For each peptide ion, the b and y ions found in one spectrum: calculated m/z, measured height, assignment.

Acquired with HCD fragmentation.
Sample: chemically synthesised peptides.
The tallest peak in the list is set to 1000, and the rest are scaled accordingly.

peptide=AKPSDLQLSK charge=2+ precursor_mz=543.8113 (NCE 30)
147.113(66) (y1)
200.139(346) (b2)
234.145(35) (y2)
297.192(7) (b3)
347.229(19) (y3)
444.245(614) (y8^2)
475.287(23) (y4)
508.293(59) (y9^2)
588.372(35) (y5)
703.398(32) (y6)
790.430(73) (y7)
887.483(1000) (y8)

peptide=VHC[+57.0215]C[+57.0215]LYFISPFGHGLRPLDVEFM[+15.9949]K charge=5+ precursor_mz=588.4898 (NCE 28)
147.113(42) (y1)
237.135(55) (b2)
279.102(37) (b4^2)
294.148(19) (y2)
335.644(83) (b5^2)
397.165(46) (b3)
417.175(56) (b6^2)
441.217(46) (y3)
486.590(16) (y12^3)
490.710(33) (b7^2)
505.598(23) (y13^3)
554.620(66) (y14^3)
557.196(328) (b4)
570.259(10) (y4)
586.971(864) (y15^3)
615.982(1000) (y16^3)
632.342(34) (y10^2)
653.677(283) (y17^3)
660.853(83) (y11^2)
669.328(41) (y5)
670.280(507) (b5)
702.700(371) (y18^3)
729.382(49) (y12^2)
757.054(78) (y19^3)
757.893(127) (y13^2)
831.427(76) (y14^2)
833.343(243) (b6)
879.953(312) (y15^2)
923.469(324) (y16^2)
980.011(61) (y17^2)
980.412(66) (b7)

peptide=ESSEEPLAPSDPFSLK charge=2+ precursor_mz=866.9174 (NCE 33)
147.113(29) (y1)
217.082(211) (b2)
260.197(23) (y2)
304.114(51) (b3)
347.229(66) (y3)
433.157(105) (b4)
445.735(47) (y8^2)
481.253(14) (y9^2)
494.297(16) (y4)
562.199(57) (b5)
586.322(78) (y11^2)
591.350(784) (y5)
659.252(19) (b6)
706.377(53) (y6)
772.336(31) (b7)
793.409(36) (y7)
843.373(77) (b8)
890.462(1000) (y8)
961.499(331) (y9)
1074.583(83) (y10)
1171.636(725) (y11)
1300.678(48) (y12)
1516.753(10) (y14)

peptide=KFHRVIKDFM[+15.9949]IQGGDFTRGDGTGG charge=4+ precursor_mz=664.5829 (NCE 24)
133.061(770) (y2)
234.108(75) (y3)
291.130(45) (y4)
477.936(148) (b11^3)
520.622(377) (b12^3)
539.629(87) (b13^3)
558.636(96) (b14^3)
596.979(148) (b15^3)
612.766(69) (y13^2)
659.858(178) (b10^2)
716.400(190) (b11^2)
720.327(146) (y8)
731.718(65) (b18^3)
780.429(151) (b12^2)
789.067(113) (b20^3)
808.074(254) (b21^3)
841.757(1000) (b22^3)
843.076(94) (y23^3)
860.764(236) (b23^3)
867.396(112) (y9)
894.964(227) (b15^2)
982.422(55) (y10)
1039.444(68) (y11)
1096.465(213) (y12)

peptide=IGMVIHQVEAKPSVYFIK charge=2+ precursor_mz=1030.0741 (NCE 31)
260.197(250) (y2)
302.153(660) (b3)
401.222(607) (b4)
407.265(319) (y3)
570.329(326) (y4)
651.365(798) (b6)
773.425(462) (y13^2)
779.423(669) (b7)
853.482(1000) (y7)
878.492(437) (b8)
879.501(236) (y15^2)
900.479(222) (b16^2)
1007.534(418) (b9)
1052.614(264) (y9)
1078.571(475) (b10)
1181.656(473) (y10)
1206.666(375) (b11)
1280.725(716) (y11)
1408.783(396) (y12)
1545.842(490) (y13)

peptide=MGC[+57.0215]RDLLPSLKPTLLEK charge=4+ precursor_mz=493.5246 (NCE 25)
147.113(23) (y1)
189.069(8) (b2)
253.104(1) (b4^2)
276.155(14) (y2)
310.618(13) (b5^2)
350.716(29) (y6^2)
367.160(50) (b6^2)
375.901(261) (y10^3)
389.239(8) (y3)
413.595(13) (y11^3)
414.763(8) (y7^2)
423.702(71) (b7^2)
424.558(1) (b11^3)
471.305(9) (y8^2)
472.228(7) (b8^2)
502.324(5) (y4)
505.201(3) (b4)
514.821(57) (y9^2)
515.744(7) (b9^2)
541.666(3) (y14^3)
563.348(1000) (y10^2)
572.286(2) (b10^2)
595.010(42) (y15^3)
603.371(5) (y5)
614.017(448) (y16^3)
619.890(29) (y11^2)
620.228(17) (b5)
676.432(5) (y12^2)
700.424(104) (y6)
733.312(160) (b6)
733.945(1) (y13^2)
735.384(1) (b13^2)
791.926(3) (b14^2)
828.519(16) (y7)
846.396(91) (b7)
848.468(2) (b15^2)
941.603(10) (y8)
1028.635(8) (y9)
1030.481(3) (b9)
1125.688(3) (y10)
1143.565(4) (b10)

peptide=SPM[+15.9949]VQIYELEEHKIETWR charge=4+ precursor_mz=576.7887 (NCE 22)
185.092(40) (b2)
431.196(80) (b4)
447.570(152) (y10^3)
462.246(40) (y3)
485.267(43) (y7^2)
490.584(50) (y11^3)
544.939(231) (y12^3)
549.788(155) (y8^2)
559.254(376) (b5)
591.289(48) (y4)
614.309(438) (y9^2)
614.970(44) (b15^3)
625.320(39) (y14^3)
658.342(187) (y15^3)
670.852(671) (y10^2)
672.339(702) (b6)
707.354(139) (y16^3)
735.373(1000) (y11^2)
816.904(678) (y12^2)
835.402(136) (b7)
873.446(48) (y13^2)
964.444(109) (b8)